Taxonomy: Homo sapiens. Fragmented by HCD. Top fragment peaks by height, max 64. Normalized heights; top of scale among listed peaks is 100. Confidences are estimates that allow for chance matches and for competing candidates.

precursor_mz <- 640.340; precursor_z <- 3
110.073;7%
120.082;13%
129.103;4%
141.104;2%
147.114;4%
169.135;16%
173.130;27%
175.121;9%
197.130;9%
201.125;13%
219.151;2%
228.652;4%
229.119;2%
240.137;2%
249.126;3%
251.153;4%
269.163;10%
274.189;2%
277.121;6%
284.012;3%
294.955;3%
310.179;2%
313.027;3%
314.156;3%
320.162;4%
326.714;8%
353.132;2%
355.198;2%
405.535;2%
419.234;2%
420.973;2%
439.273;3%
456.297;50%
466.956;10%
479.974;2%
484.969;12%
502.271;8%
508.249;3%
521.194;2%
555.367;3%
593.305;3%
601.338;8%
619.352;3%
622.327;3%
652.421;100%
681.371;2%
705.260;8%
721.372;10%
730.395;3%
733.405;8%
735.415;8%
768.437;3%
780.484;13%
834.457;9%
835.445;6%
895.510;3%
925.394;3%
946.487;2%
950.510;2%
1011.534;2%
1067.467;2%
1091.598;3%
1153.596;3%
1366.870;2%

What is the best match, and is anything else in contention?
TVTAFVFEEDGAPVPALR
Confidence: 99%

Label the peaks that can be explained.
652.421	y6
456.297	y4
173.130	a2
169.135	internal PV-CO
120.082	F immonium
780.484	y8
201.125	b2
175.121	y1
197.130	internal PV
502.271	b5-H2O
326.714	y6²⁺
601.338	b6-H2O
277.121	internal FE
320.162	internal TAF
228.652	y4²⁺
1153.596	y11
249.126	internal FE-CO
619.352	b6
439.273	y4-NH3
555.367	y5
895.510	y9
419.234	internal VTAF
521.194	internal FEED
355.198	b4-H2O

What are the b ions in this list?
b2 and b6.

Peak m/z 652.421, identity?
The peak at m/z 652.421 is y6: the last 6 residues (PVPALR), charge 1+.

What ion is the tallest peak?
The signal at m/z 652.421 is annotated y6: the last 6 residues (PVPALR), charge 1+.

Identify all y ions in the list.
y1, y4, y5, y6, y8, y9 and y11.